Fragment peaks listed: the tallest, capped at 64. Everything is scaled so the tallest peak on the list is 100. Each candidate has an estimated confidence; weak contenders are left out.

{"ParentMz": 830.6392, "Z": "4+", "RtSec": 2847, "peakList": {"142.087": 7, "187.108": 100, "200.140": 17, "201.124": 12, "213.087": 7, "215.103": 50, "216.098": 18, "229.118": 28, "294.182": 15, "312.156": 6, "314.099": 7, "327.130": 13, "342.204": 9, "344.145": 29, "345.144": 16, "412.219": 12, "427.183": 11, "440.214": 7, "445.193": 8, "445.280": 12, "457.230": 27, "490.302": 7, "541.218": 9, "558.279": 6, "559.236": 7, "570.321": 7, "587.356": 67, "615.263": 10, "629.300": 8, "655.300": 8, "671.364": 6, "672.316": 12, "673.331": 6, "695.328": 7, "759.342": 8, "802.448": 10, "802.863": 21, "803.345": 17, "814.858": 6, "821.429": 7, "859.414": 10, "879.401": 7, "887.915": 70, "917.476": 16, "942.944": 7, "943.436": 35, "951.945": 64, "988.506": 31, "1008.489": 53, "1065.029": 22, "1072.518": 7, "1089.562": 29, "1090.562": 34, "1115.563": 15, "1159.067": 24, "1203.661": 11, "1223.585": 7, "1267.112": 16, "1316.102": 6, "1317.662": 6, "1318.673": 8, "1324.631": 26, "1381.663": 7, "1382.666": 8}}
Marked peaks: {"y4": 445.280, "y13++": 759.342, "y14++ +S": 802.863, "y15++ +I": 859.414, "y16++ +G": 887.915, "y17++ +Q": 951.945, "y18++ +I": 1008.489, "y19++ +L": 1065.029, "y20++ +T": 1115.563, "y21++ +S": 1159.067, "y22++ +E": 1223.585, "y23++ +S": 1267.112, "y24++ +D": 1324.631, "b2 +DV": 215.103, "b3 +E": 344.145, "b4 +T": 445.193, "b5 +N": 559.236, "b6 +I": 672.316, "y8-H2O++": 457.230, "y16-NH3++": 879.401, "y17-H2O++": 942.944, "y17-NH3++": 943.436, "y24-NH3++": 1316.102, "b4-H2O": 427.183, "b5-H2O": 541.218, "b6-NH3": 655.300, "a2": 187.108, "internal-IS": 201.124, "internal-TN": 216.098, "internal-VE": 229.118, "internal-ETN-H2O": 327.130, "internal-ETN": 345.144}
Peptide: DVETNIDSESTLIQGISEERDGMMSHGQLK - very high, 99%
Modified residues: none; Elemental formula: C135H223N39O54S2; Calculated monoisotopic mass: 3318.5344 Da; Intensity explained: 65%; From protein: Zinc finger protein 19 (ZNF19, P17023); Measured neutral mass: 3318.528 Da; Order taken from the database: D1-V2, E18-H26, G27-K30

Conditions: Biological source: Homo sapiens. Protease used: trypsin. Fragmentation was carried out by HCD.